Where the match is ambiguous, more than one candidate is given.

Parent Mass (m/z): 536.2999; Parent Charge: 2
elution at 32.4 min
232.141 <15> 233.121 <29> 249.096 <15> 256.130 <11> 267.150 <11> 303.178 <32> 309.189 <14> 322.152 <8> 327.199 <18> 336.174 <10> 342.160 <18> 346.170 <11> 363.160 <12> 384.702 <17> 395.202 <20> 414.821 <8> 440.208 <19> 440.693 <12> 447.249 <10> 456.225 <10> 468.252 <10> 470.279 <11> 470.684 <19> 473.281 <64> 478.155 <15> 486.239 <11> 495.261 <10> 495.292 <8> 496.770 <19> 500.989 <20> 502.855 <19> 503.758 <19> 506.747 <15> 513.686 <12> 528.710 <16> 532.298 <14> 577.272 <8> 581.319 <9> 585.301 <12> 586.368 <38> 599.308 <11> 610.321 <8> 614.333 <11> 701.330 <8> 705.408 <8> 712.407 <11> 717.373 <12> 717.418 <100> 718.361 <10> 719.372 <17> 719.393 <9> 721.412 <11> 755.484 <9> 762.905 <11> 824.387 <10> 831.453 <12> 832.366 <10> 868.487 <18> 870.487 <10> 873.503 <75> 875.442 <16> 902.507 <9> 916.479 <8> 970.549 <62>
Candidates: {"TPGVMLAVGAR": "firm"}
Modifications: none; Precursor error: -5.0 ppm; Share of listed intensity explained: 27%; Backbone bonds with an ion: 6 of 10; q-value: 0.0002; Protein's organism: Caulobacter vibrioides; Order taken from the database: V4-M5, A7-V8, G9-R11
Ions assigned: b(3) at 256.130, y(3) at 303.178, y(5) at 473.281, b(5) at 486.239, b(6)-H2O at 581.319, y(6) at 586.368, y(9) at 873.503, y(10) at 970.549

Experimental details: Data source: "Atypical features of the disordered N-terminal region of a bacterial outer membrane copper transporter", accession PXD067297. The sample was sourced from Caulobacter vibrioides NA1000. Proteins were digested with trypsin. Tandem mass spectra were obtained on timsTOF Pro.